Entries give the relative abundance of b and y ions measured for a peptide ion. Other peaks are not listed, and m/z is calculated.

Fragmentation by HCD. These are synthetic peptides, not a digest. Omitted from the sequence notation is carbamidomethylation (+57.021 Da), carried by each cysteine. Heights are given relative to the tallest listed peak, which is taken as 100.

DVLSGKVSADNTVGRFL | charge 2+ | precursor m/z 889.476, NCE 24
<pre>
215.1026 = 50 [b2]
328.1867 = 50 [b3]
415.2187 = 25 [b4]
492.2929 = 50 [y4]
682.3701 = 25 [y13++]
699.4036 = 75 [b7]
725.8860 = 50 [y14++]
750.3943 = 25 [b15++]
782.4281 = 75 [y15++]
806.4519 = 75 [y7]
823.9285 = 25 [b16++]
831.9623 = 25 [y16++]
972.4996 = 25 [b10]
1079.5480 = 100 [y10]
1178.6165 = 75 [y11]
</pre>

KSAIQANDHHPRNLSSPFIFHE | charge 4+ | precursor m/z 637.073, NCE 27
<pre>
148.0604 = 100 [y1]
285.1194 = 33 [y2]
395.2001 = 22 [y6++]
432.1878 = 11 [y3]
573.2901 = 44 [y14+++]
586.2994 = 22 [b16+++]
667.6732 = 22 [b18+++]
705.3679 = 22 [b19+++]
722.3726 = 56 [y12++]
754.3906 = 22 [b20+++]
777.3857 = 22 [y20+++]
789.3930 = 11 [y6]
790.9020 = 33 [y13++]
806.3964 = 100 [y21+++]
828.4210 = 22 [b8]
878.9455 = 11 [b16++]
965.4799 = 11 [b9]
973.9664 = 11 [y16++]
1001.0061 = 22 [b18++]
1057.5481 = 11 [b19++]
</pre>

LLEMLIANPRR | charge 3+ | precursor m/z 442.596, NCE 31
<pre>
175.1190 = 11 [y1]
227.1754 = 11 [b2]
307.1801 = 4 [y5++]
363.7221 = 8 [y6++]
420.2641 = 14 [y7++]
428.2728 = 2 [y3]
485.7844 = 31 [y8++]
487.2585 = 1 [b4]
542.3157 = 4 [y4]
550.3057 = 100 [y9++]
606.8477 = 36 [y10++]
613.3528 = 4 [y5]
726.4370 = 4 [y6]
839.5210 = 2 [y7]
</pre>

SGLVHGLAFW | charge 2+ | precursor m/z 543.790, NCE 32
<pre>
205.0972 = 87 [y1]
258.1448 = 4 [b3]
352.1656 = 29 [y2]
494.2722 = 17 [b5]
551.2936 = 20 [b6]
664.3777 = 38 [b7]
735.4148 = 100 [b8]
829.4355 = 3 [y7]
882.4832 = 43 [b9]
</pre>

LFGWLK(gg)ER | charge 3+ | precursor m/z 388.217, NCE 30
<pre>
175.1190 = 21 [y1]
261.1598 = 13 [b2]
304.1616 = 39 [y2]
318.1812 = 6 [b3]
330.1954 = 9 [y4++]
423.2350 = 10 [y5++]
451.7458 = 2 [y6++]
504.2605 = 5 [b4]
546.2994 = 84 [y3]
659.3835 = 100 [y4]
845.4628 = 24 [y5]
902.4843 = 22 [y6]
</pre>

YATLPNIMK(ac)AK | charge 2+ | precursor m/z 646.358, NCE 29
<pre>
147.1128 = 2 [y1]
218.1499 = 2 [y2]
235.1077 = 19 [b2]
336.1554 = 30 [b3]
388.2554 = 5 [y3]
422.2415 = 27 [y7++]
449.2395 = 1 [b4]
478.7835 = 4 [y8++]
519.2960 = 6 [y4]
632.3800 = 3 [y5]
746.4229 = 5 [y6]
843.4757 = 100 [y7]
956.5598 = 9 [y8]
1057.6074 = 14 [y9]
1128.6445 = 3 [y10]
</pre>

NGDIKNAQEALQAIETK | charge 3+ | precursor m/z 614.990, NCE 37
<pre>
147.1128 = 42 [y1]
248.1605 = 83 [y2]
357.1825 = 25 [b7++]
377.2031 = 53 [y3]
490.2871 = 51 [y4]
528.2776 = 21 [b5]
561.3243 = 100 [y5]
642.3206 = 9 [b6]
689.3828 = 61 [y6]
713.3577 = 22 [b7]
802.4669 = 41 [y7]
841.4163 = 13 [b8]
873.5040 = 32 [y8]
1002.5466 = 27 [y9]
1041.4960 = 10 [b10]
1130.6052 = 8 [y10]
</pre>

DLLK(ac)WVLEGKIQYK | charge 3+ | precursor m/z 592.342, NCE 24
<pre>
229.1183 = 28 [b2]
342.2024 = 7 [b3]
368.7213 = 2 [y6++]
433.2425 = 3 [y7++]
489.7846 = 7 [y8++]
512.3079 = 6 [b4]
539.3188 = 9 [y9++]
632.3585 = 61 [y10++]
698.3872 = 2 [b5]
717.4112 = 86 [y11++]
736.4352 = 4 [y6]
773.9532 = 100 [y12++]
865.4778 = 4 [y7]
978.5618 = 6 [y8]
1077.6302 = 3 [y9]
1263.7096 = 3 [y10]
</pre>

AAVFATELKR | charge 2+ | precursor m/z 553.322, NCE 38
<pre>
143.0815 = 62 [b2]
175.1190 = 68 [y1]
242.1499 = 62 [b3]
303.2139 = 11 [y2]
323.6978 = 14 [y5++]
359.2163 = 12 [y6++]
389.2183 = 5 [b4]
416.2980 = 28 [y3]
432.7505 = 24 [y7++]
482.2847 = 5 [y8++]
517.8033 = 1 [y9++]
545.3406 = 18 [y4]
646.3882 = 59 [y5]
717.4254 = 92 [y6]
864.4938 = 100 [y7]
963.5622 = 16 [y8]
1034.5994 = 2 [y9]
</pre>

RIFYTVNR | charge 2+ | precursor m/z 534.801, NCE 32
<pre>
175.1190 = 100 [y1]
270.1924 = 6 [b2]
289.1619 = 5 [y2]
388.2303 = 10 [y3]
417.2609 = 13 [b3]
489.2780 = 18 [y4]
580.3242 = 25 [b4]
652.3413 = 23 [y5]
681.3719 = 53 [b5]
780.4403 = 33 [b6]
799.4097 = 80 [y6]
894.4832 = 55 [b7]
912.4938 = 88 [y7]
</pre>

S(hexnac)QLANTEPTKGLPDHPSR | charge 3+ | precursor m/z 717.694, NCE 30
<pre>
359.2037 = 20 [y3]
496.2627 = 100 [y4]
602.8253 = 21 [y11++]
708.3423 = 41 [y6]
717.8704 = 36 [y13++]
774.8919 = 18 [y14++]
810.4105 = 35 [y15++]
866.9525 = 35 [y16++]
878.4479 = 18 [y8]
1204.6433 = 42 [y11]
1434.7335 = 8 [y13]
</pre>

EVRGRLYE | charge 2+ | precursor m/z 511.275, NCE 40
<pre>
148.0604 = 16 [y1]
299.6746 = 25 [b5++]
311.1237 = 14 [y2]
356.2166 = 9 [b6++]
385.2194 = 7 [b3]
397.2194 = 4 [y6++]
437.7483 = 17 [b7++]
446.7536 = 100 [y7++]
580.3090 = 3 [y4]
637.3304 = 27 [y5]
</pre>

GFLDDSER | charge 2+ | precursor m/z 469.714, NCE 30
<pre>
175.1190 = 9 [y1]
205.0972 = 31 [b2]
304.1616 = 2 [y2]
318.1812 = 3 [b3]
367.6694 = 5 [y6++]
391.1936 = 23 [y3]
506.2205 = 39 [y4]
621.2474 = 100 [y5]
734.3315 = 100 [y6]
</pre>

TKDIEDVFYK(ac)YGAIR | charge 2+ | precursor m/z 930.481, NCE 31
<pre>
175.1190 = 16 [y1]
230.1499 = 34 [b2]
345.1768 = 47 [b3]
359.2401 = 2 [y3]
416.2616 = 21 [y4]
458.2609 = 16 [b4]
579.3250 = 25 [y5]
587.3035 = 11 [b5]
702.3304 = 14 [b6]
749.4304 = 27 [y6]
801.3989 = 8 [b7]
879.9567 = 8 [y14++]
912.4938 = 57 [y7]
1059.5621 = 100 [y8]
1158.6306 = 52 [y9]
1273.6576 = 68 [y10]
1402.7002 = 91 [y11]
1515.7842 = 35 [y12]
1630.8112 = 63 [y13]
</pre>